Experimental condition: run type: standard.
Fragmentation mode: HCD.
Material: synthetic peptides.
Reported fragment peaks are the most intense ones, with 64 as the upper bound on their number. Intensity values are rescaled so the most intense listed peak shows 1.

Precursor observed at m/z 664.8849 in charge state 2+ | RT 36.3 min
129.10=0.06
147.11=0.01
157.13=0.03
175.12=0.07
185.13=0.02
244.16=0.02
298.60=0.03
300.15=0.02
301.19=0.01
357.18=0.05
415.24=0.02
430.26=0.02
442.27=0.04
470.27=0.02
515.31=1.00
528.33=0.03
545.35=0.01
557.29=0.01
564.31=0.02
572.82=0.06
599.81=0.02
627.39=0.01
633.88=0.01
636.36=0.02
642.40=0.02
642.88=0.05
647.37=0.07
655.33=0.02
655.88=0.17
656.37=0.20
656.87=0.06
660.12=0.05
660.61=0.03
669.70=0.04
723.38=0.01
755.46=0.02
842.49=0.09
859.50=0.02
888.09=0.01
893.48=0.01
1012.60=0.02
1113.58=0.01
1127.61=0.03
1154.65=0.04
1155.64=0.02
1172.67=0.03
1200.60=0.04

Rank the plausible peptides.
ALDGISQVLTRR
How sure: 99%

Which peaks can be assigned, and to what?
157.13: a2+
175.12: y1+
185.13: b2+
300.15: b3+
357.18: b4+
415.24: y3-NH3+
430.26: y7++
442.27: a5+
470.27: b5+
515.31: y9++
528.33: y4-NH3+
545.35: y4+
557.29: b6+
564.31: y10-NH3++
572.82: y10++
627.39: y5-NH3+
655.88: precursor-H2O++
656.37: precursor-NH3++
755.46: y6-NH3+
842.49: y7-NH3+
1012.60: y9-NH3+
1127.61: y10-NH3+
1154.65: b11+

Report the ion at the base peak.
At m/z 515.31 the ion is y9++, which denotes the last 9 residues (GISQVLTRR), charge 2+.

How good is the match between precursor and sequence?
The error is -1.5 ppm relative to the theoretical m/z of 664.8859.

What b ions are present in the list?
b2, b3, b4, b5, b6 and b11.